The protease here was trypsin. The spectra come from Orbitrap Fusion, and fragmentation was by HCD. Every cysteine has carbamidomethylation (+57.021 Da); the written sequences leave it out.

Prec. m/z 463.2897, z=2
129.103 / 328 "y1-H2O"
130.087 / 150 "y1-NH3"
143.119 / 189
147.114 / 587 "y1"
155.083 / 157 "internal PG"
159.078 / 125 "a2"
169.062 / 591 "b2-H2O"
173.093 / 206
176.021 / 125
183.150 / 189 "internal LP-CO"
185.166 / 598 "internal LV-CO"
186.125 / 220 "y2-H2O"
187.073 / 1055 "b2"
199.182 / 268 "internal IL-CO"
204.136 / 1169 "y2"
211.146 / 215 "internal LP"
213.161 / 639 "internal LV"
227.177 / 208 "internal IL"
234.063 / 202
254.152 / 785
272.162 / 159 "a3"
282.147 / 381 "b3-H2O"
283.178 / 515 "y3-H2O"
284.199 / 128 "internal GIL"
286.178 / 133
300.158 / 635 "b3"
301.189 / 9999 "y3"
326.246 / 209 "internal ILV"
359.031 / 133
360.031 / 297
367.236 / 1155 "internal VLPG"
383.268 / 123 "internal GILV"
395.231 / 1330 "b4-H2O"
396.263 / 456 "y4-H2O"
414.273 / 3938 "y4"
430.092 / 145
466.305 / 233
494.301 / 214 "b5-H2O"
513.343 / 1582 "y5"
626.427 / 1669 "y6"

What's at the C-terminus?
Lysine, i.e. K.

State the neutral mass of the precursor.
With 1.00728 as the proton mass, (m/z − 1.00728) × 2 = 924.565 Da.

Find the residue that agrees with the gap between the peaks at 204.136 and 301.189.
Gap of 97.053 observed, consistent with residue mass 97.053 for proline (P).

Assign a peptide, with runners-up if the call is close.
EGILVLPGK
Assignment confidence: 99%

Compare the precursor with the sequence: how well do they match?
We calculate m/z 463.2895, so the error is +0.5 ppm.

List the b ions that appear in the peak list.
b2 and b3.

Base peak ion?
The peak at m/z 301.189 is the ion y3, which here means the last 3 residues (PGK), charge 1+.

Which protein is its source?
Aminotransferase (aspAT, Q1PV12, Kuenenia stuttgartiensis), residues 348 to 356.